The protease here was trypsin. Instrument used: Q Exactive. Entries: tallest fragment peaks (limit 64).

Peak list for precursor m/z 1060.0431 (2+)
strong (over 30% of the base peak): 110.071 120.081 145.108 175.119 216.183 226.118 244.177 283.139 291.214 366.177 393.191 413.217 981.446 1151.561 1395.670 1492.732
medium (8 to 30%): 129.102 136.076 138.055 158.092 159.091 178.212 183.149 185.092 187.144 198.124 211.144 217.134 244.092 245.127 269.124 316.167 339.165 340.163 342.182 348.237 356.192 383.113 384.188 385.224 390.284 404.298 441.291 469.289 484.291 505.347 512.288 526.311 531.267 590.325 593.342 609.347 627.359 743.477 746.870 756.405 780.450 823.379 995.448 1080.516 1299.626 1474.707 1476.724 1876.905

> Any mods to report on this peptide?
Yes, the peptide bears an iTRAQ 4-plex tag on the N-terminus.

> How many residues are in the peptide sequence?
Length: 19 residues.

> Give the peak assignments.
175.119 = y1 +R, 393.191 = y3 +MS, 823.379 = y7, 981.446 = y9 +GT, 1080.516 = y10 +V, 1151.561 = y11 +A, 1395.670 = y13 +PF, 1492.732 = y14 +P, 746.870 = y14++, 244.177 = b1 +(itraq4)-V, 469.289 = b3 +PQ, 526.311 = b4 +G, 627.359 = b5 +T, 158.092 = y1-NH3, 245.127 = y2-NH3, 1474.707 = y14-H2O, 609.347 = b5-H2O, 216.183 = a1, 441.291 = a3, 198.124 = int. PQ-CO, 226.118 = int. PQ, 283.139 = int. PQG, 316.167 = int. PFA, 342.182 = int. PPF, 384.188 = int. PQGT, 413.217 = int. PPFA, 512.288 = int. PPFAV, 120.081 = Imm-F, 145.108 = tag ion

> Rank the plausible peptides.
  (itraq4)-VPQGTPPFAVGTMLADMSR, probability 99%